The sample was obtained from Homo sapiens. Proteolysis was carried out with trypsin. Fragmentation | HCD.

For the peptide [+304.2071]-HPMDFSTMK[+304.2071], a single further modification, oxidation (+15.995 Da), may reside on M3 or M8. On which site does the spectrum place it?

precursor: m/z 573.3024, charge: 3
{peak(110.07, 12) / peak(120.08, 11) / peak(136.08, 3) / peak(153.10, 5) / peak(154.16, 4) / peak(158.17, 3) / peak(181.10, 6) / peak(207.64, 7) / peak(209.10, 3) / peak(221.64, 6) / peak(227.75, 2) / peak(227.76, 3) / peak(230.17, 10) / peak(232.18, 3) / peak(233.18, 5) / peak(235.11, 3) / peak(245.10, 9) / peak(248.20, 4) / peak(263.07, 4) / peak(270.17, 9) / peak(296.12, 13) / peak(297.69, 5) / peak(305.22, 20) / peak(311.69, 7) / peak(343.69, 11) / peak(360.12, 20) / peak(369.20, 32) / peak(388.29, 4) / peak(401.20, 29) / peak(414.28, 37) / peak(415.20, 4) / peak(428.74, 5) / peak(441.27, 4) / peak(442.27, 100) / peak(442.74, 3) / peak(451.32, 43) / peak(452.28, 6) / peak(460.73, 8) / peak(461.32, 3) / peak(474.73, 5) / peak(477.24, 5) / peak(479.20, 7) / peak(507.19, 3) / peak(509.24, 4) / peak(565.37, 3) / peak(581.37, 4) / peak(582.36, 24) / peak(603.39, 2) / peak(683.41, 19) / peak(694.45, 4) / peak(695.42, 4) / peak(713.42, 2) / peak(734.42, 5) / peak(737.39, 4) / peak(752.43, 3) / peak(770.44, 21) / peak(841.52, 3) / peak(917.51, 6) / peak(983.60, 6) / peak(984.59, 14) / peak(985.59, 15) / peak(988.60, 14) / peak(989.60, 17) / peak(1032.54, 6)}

Supporting ion data: b4++ at 401.20, y2 at 582.36 and y4 at 770.44. Fit: M3, not M8. Assigned site M3: [+304.2071]-HPM[+15.9949]DFSTMK[+304.2071].

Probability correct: 99%
Assignments: 110.07 (imm H); 120.08 (imm F); 221.64 (b1++); 235.11 (int(FS)); 245.10 (int(PM[+15.9949])); 263.07 (int(M[+15.9949]D)); 270.17 (b2++); 305.22 (cleaved tag); 343.69 (b3++); 360.12 (int(PM[+15.9949]D)); 401.20 (b4++); 414.28 (a1); 442.27 (b1); 451.32 (y1); 474.73 (b5++); 507.19 (int(PM[+15.9949]DF)); 509.24 (b6-H2O++); 582.36 (y2); 683.41 (y3); 737.39 (b4-CH4SO); 752.43 (y4-H2O); 770.44 (y4); 917.51 (y5); 1032.54 (y6)